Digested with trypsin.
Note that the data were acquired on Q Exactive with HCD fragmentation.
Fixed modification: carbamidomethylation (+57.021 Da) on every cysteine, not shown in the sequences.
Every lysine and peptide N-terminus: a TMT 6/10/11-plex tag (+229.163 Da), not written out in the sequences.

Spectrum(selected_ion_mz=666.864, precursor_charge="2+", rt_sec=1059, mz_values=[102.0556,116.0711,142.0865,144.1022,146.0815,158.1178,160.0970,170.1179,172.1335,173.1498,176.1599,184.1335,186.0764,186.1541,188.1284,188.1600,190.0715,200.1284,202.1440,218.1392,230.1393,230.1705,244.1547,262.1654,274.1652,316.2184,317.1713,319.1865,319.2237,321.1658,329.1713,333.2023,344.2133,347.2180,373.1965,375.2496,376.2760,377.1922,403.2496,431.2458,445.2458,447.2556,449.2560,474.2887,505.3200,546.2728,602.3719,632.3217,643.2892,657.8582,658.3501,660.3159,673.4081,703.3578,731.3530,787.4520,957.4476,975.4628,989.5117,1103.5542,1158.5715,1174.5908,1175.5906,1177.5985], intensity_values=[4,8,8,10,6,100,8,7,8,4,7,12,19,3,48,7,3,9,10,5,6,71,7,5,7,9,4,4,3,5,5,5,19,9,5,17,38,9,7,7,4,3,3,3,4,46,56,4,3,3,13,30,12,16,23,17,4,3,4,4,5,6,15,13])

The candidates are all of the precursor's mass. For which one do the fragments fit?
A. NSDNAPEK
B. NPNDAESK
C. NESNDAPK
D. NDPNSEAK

(A)

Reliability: 99%
Peak assignments:
376.2760	y1
505.3200	y2
602.3719	y3
673.4081	y4
787.4520	y5
989.5117	y7
344.2133	b1
431.2458	b2
546.2728	b3
660.3159	b4
731.3530	b5
957.4476	b7
643.2892	b4-NH3
316.2184	a1
403.2496	a2
632.3217	a4
703.3578	a5
657.8582	precursor-H2O++
658.3501	precursor-NH3++
102.0556	imm E
230.1705	intact tag